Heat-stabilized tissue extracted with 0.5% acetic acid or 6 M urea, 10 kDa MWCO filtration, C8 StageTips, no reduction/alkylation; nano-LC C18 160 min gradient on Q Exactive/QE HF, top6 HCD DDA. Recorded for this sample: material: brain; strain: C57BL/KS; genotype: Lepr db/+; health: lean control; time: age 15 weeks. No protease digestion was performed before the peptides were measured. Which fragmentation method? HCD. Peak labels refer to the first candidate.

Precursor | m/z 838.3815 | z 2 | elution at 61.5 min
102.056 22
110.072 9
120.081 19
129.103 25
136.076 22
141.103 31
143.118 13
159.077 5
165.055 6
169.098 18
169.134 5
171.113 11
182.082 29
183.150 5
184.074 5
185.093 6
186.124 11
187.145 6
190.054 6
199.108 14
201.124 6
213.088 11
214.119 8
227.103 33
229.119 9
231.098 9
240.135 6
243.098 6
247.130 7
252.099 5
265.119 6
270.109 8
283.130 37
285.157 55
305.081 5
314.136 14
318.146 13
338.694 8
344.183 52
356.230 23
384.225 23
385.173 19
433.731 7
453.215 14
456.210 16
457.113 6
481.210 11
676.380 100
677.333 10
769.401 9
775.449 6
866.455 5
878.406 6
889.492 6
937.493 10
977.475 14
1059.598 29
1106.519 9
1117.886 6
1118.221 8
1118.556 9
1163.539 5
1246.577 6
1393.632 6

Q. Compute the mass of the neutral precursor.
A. 1674.748 Da, from (m/z − 1.00728) × 2.

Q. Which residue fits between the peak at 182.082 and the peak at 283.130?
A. gap=101.048; residue=threonine (T); residue mass=101.048

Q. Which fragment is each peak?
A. 182.082 -> y1 +Y | 283.130 -> y2 +T | 318.146 -> b3 +YPG | 481.210 -> b4 +Y | 677.333 -> b6 +PV | 878.406 -> b9 +GSG | 977.475 -> b10 +V | 1106.519 -> b11 +E | 1163.539 -> b12 +G | 1393.632 -> b14 +TE | 265.119 -> y2-18 | 1246.577 -> b13-18 | 453.215 -> a4 | 102.056 -> imm(E) | 136.076 -> imm(Y)

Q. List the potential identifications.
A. YPGYPVGSGVEGTETY - 99%

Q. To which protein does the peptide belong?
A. Synaptogyrin-3 (Syngr3, Q8R191), residues 193 to 208.

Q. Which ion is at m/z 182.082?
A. m/z 182.082 is labelled y1, which refers to the last residue (Y), charge 1+.